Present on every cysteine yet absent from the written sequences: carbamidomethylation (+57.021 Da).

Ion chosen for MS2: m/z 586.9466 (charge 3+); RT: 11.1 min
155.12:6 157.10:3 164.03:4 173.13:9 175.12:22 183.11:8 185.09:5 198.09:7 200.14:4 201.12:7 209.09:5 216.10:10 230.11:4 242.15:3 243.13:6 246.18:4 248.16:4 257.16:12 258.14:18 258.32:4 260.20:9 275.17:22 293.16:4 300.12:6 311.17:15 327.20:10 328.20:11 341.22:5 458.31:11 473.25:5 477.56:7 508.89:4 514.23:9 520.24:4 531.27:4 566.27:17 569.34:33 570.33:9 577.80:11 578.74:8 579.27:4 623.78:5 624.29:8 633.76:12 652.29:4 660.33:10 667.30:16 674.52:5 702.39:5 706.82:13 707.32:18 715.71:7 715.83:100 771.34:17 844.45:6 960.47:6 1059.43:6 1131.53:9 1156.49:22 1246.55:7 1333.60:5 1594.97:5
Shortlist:
1) LSQPSDGNEEGRVDQK (99%)
Elemental formula: C70H115N23O30
Error: -0.0 ppm
Intensity explained: 56%
Backbone bonds with an ion: 8 of 15
Measured neutral mass: 1757.818 Da
Fragment assignments:
155.12 6 ?
157.10 3 PS-CO internal
164.03 4 ?
173.13 9 a2
175.12 22 ?
183.11 8 b2-H2O
185.09 5 PS internal
198.09 7 SQ-H2O internal
200.14 4 ?
201.12 7 b2
209.09 5 ?
216.10 10 SQ internal
230.11 4 ?
242.15 3 ?
243.13 6 ?
246.18 4 ?
248.16 4 ?
257.16 12 y2-H2O
258.14 18 y2-NH3
258.32 4 ?
260.20 9 ?
275.17 22 y2
293.16 4 ?
300.12 6 PSD internal
311.17 15 b3-H2O
327.20 10 ?
328.20 11 ?
341.22 5 ?
458.31 11 ?
473.25 5 ?
477.56 7 y13+++
508.89 4 ?
514.23 9 ?
520.24 4 y14+++
531.27 4 ?
566.27 17 y10++
569.34 33 ?
570.33 9 ?
577.80 11 ?
578.74 8 ?
579.27 4 ?
623.78 5 y11++
624.29 8 y11++ iso1
633.76 12 ?
652.29 4 ?
660.33 10 ?
667.30 16 y12++
674.52 5 ?
702.39 5 y6
706.82 13 y13-H2O++
707.32 18 y13-NH3++
715.71 7 ?
715.83 100 y13++
771.34 17 y14-NH3++
844.45 6 ?
960.47 6 y8
1059.43 6 ?
1131.53 9 y10
1156.49 22 ?
1246.55 7 y11
1333.60 5 y12
1594.97 5 ?

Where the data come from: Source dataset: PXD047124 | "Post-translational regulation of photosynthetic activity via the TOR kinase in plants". Sample from Nicotiana benthamiana. The study asks how TOR kinase regulates the chloroplast ppGpp synthase RSH3. Proteomic runs in Nicotiana benthamiana leaves test proximity labelling of proteins by TurboID-LST8 against a TurboID-YFP control (with or without co-expressed RSH3-GFP, 30 min or 2 h biotin). They also map phosphosites on immunoprecipitated RSH3 N-terminal region-GFP after TOR inhibition with AZD-8055 or a mock control. enzyme=trypsin. Data were collected with HCD fragmentation on Q Exactive.